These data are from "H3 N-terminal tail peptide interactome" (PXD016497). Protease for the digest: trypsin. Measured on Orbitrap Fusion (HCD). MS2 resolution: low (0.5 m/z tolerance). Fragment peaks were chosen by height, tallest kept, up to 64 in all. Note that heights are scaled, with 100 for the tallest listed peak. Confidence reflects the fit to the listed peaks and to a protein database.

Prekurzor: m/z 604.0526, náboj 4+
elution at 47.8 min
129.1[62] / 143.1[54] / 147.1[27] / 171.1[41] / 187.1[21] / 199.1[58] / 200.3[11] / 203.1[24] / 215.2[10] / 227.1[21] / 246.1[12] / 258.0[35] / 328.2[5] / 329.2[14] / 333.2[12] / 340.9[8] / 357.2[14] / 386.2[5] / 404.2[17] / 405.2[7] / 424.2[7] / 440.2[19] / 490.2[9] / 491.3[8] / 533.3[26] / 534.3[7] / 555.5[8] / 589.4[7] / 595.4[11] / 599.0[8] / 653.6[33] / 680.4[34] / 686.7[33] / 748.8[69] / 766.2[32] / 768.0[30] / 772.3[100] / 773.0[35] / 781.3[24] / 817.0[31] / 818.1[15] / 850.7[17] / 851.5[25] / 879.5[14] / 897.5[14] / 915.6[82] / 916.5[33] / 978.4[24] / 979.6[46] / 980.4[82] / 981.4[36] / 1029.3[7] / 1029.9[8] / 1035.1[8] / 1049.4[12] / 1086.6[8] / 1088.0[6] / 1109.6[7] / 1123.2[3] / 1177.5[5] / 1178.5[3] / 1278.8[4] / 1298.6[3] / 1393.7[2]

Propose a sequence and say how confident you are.
* VAADVKEYERENIDTFEASVK [0.99]

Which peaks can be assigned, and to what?
m/z 772.3: y20^3
m/z 915.6: y15^2
m/z 748.8: y19^3
m/z 129.1: y1-H2O
m/z 143.1: a2
m/z 979.6: y16^2
m/z 171.1: b2
m/z 680.4: y6
m/z 686.7: y17^3
m/z 653.6: y16^3
m/z 817.0: b14^2
m/z 147.1: y1
m/z 533.3: y5
m/z 781.3: y7
m/z 203.1: y4^2
m/z 850.7: y14^2
m/z 404.2: y4
m/z 329.2: a4
m/z 357.2: b4 or b7^2
m/z 246.1: y2
m/z 333.2: y3
m/z 1086.6: y18^2
m/z 340.9: y6^2
m/z 534.3: y5 13C
m/z 1029.3: y17^2
m/z 386.2: y4-H2O

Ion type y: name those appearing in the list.
y1, y2, y3, y4, y5, y6, y7, y14, y15, y16, y17, y18, y19 and y20.

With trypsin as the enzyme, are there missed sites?
2 left uncut: after K6 and R10.

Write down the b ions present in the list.
b2 and b14.

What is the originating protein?
Serine/threonine-protein kinase PRP4 homolog (prp4k.S, Q5XGS7), residues 573 to 593 (other genes whose proteins hold it: 2).